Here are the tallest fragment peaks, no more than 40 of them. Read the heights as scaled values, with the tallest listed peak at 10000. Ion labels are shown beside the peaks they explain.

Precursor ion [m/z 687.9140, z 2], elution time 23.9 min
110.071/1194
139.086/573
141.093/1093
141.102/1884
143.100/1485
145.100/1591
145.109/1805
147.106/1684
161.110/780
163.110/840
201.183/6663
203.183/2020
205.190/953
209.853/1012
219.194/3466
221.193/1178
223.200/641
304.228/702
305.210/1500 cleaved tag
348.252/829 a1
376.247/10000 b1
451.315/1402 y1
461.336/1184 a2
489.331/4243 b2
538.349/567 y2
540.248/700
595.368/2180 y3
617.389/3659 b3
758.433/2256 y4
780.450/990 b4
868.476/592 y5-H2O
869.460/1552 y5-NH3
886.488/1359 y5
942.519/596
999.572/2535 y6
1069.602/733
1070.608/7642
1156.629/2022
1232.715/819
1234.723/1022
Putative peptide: [iTRAQ8plex]-AIQYGSK[iTRAQ8plex]
ID confidence: confident
Modifications: an iTRAQ 8-plex tag on the N-terminus and an iTRAQ 8-plex tag on K7 | Formula: C48[13C]14H103N15[15N]2O17 | Monoisotopic mass: 1373.8128 Da | Intensity explained: 45% | Cleavages seen: 6 of 6 | Neutral mass: 1373.813 Da

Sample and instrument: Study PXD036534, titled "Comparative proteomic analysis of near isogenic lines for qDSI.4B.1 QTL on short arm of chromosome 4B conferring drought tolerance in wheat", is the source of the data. Source species: Triticum aestivum. Conditions of this sample: strain: near-isogenic line pair qDSI.4B.1-8; material: flag leaf; time: 7 days after anthesis; fraction: 8. Peptides were produced with trypsin as the protease. The mass spectrometer was Q Exactive HF.